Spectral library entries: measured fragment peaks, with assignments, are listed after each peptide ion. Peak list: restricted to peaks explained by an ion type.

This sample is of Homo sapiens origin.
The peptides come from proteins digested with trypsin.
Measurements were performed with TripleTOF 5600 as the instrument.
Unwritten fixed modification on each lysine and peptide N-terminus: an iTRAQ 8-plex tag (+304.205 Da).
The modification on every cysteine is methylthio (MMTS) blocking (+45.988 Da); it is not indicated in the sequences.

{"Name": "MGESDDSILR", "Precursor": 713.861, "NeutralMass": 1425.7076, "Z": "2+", "masses": [175.120, 288.203, 305.212, 436.248, 488.317, 493.275, 603.353, 718.373, 824.361, 934.449, 939.400, 991.464, 1008.405, 1026.430, 1139.524, 1426.717], "heights": [12, 3, 7, 7, 22, 4, 14, 3, 3, 2, 9, 20, 2, 2, 2, 100], "ann": ["y1", "y2", "tag ion", "b1", "y4", "b2", "y5", "y6", "b5", "y8", "b6", "y9", "b7-H2O", "b7", "b8", "precursor"]}
Confidence: confident, 99%

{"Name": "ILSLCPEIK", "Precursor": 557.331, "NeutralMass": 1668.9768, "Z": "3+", "masses": [199.109, 227.104, 247.055, 305.211, 376.099, 390.299, 418.296, 451.317, 503.384, 531.381, 564.400, 590.415, 600.400, 618.409, 675.427, 693.434, 703.499, 713.479, 731.490, 790.496, 880.486], "heights": [35, 54, 5, 30, 5, 12, 94, 100, 6, 42, 62, 5, 99, 53, 9, 13, 5, 36, 39, 68, 31], "ann": ["internal PE-CO", "internal PE", "internal CP", "tag ion", "internal CPE", "a1", "b1", "y1", "a2", "b2", "y2", "a3", "b3-H2O", "b3", "y3-H2O", "y3", "a4", "b4-H2O", "b4", "y4", "b5"]}
Confidence: confident, 99%

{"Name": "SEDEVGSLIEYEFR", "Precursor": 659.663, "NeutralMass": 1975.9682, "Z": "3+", "masses": [136.078, 175.120, 227.178, 243.134, 245.080, 322.190, 451.233, 493.289, 614.299, 636.311, 725.323, 743.343, 765.353, 856.422, 921.439, 969.507, 1008.495, 1113.572], "heights": [28, 26, 7, 22, 9, 33, 10, 9, 54, 68, 9, 78, 100, 44, 16, 8, 11, 7], "ann": ["Imm-Y", "y1", "internal LI", "internal IE", "internal ED", "y2", "y3", "a2", "y4", "b3", "y5-H2O", "y5", "b4", "y6", "b6", "y7", "b7", "y9"]}
Confidence: confident, 99%